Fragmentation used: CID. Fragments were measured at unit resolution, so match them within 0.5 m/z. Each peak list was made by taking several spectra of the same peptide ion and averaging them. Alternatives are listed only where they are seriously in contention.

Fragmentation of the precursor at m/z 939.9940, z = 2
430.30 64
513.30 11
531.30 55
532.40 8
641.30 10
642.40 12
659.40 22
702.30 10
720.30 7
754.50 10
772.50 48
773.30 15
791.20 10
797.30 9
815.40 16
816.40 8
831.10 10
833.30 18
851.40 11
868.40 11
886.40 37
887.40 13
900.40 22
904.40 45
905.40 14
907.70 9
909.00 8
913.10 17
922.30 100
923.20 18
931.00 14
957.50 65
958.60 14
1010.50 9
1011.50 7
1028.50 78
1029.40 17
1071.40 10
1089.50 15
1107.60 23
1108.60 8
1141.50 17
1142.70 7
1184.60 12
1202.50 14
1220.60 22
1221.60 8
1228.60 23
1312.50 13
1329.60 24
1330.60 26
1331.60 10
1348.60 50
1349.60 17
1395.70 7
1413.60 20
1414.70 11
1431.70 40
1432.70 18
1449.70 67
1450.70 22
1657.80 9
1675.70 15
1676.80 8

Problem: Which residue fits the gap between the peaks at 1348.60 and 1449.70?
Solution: Spacing 101.10 -> threonine (T), residue mass 101.05.

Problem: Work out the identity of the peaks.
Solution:
b9	922.30
y10	1028.50
b14	1449.70
y9	957.50
y4	430.30
y5	531.30
b13	1348.60
y7	772.50
b9-H2O	904.40
b14-H2O	1431.70
b13-H2O	1330.60
y13	1329.60
b11	1107.60
y12	1228.60
y8	900.40
y6	659.40
b14 isotope	1450.70
b12	1220.60
b9 isotope	923.20
b8-H2O	833.30
b13 isotope	1349.60
y11	1141.50
y10 isotope	1029.40
b11-H2O	1089.50
b16	1675.70
b9-H2O isotope	905.40
p-H2O 2+	931.00
y9 isotope	958.60
b12-H2O	1202.50
b8	851.40
y5-H2O	513.30
y6-H2O	641.30
y10-H2O	1010.50
b16-H2O	1657.80
b11 isotope	1108.60
y5 isotope	532.40
b12 isotope	1221.60
b16 isotope	1676.80
b7-H2O	720.30
y11 isotope	1142.70

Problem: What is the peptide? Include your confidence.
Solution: LSTTFTSLAGQLQTPEGK, very high, 99%

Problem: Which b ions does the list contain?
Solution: b8, b9, b11, b12, b13, b14 and b16.

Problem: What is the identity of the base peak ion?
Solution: Assignment for m/z 922.30: b9, i.e. the first 9 residues (LSTTFTSLA), charge 1+.

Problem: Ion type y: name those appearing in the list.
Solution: y4, y5, y6, y7, y8, y9, y10, y11, y12 and y13.